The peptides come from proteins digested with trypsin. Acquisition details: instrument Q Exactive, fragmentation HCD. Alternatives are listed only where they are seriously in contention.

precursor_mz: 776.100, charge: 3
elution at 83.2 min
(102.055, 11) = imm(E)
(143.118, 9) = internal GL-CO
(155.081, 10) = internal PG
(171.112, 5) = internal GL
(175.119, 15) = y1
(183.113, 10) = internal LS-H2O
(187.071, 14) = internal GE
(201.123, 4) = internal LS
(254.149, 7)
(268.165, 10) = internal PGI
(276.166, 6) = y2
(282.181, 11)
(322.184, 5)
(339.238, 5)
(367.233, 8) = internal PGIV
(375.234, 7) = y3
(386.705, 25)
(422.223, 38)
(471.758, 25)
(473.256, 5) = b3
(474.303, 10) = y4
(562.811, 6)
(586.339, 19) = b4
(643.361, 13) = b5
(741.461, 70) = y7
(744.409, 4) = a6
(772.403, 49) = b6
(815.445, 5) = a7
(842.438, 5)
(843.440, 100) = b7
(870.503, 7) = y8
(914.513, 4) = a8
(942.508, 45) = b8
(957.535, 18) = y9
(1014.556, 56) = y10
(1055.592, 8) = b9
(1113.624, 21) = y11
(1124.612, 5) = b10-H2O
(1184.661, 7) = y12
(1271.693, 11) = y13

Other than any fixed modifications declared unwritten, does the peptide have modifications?
Yes. To be listed: a TMT 6/10/11-plex tag on the N-terminus.

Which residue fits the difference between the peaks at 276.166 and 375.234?
The peaks are 99.068 apart, matching valine (V) with residue mass 99.068.

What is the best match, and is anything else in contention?
[TMT6plex]-EGGLGEAVLSAVGSEPGIVVTR 99%

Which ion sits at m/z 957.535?
The ion y9 gives the peak at m/z 957.535; it corresponds to the last 9 residues (SEPGIVVTR), charge 1+.

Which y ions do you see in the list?
y1, y2, y3, y4, y7, y8, y9, y10, y11, y12 and y13.

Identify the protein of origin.
Transketolase (TKTL2, A0A669DGC0), residues 568 to 589.

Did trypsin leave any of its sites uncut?
No site was missed.